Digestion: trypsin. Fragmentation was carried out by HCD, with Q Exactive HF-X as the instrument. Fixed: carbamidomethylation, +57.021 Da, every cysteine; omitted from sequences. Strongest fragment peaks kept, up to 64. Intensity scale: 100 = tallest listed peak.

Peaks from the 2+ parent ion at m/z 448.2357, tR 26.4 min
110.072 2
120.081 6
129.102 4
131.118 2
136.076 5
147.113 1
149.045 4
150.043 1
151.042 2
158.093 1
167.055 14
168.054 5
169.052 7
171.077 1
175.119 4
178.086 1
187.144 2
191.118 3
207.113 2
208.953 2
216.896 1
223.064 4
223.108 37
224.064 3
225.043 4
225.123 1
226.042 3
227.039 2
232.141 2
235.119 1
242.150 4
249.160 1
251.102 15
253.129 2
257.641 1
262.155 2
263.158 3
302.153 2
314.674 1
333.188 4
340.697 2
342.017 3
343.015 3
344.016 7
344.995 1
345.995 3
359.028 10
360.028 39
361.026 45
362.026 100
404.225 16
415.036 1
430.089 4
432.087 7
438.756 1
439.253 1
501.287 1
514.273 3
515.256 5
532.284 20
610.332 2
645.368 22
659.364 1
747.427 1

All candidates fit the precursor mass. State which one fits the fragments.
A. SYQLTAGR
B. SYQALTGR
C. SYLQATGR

Candidate C: SYLQATGR. A count of matched b and y ions gives 5 for A, 5 for B and 7 for C.

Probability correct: 99%
What each peak is: imm. Y 136.076 | y1-NH3+ 158.093 | y1+ 175.119 | a2+ 223.108 | y2+ 232.141 | b2+ 251.102 | y5-H2O++ 257.641 | y6-NH3++ 314.674 | y3+ 333.188 | y4+ 404.225 | y5-H2O+ 514.273 | y5-NH3+ 515.256 | y5+ 532.284 | y6+ 645.368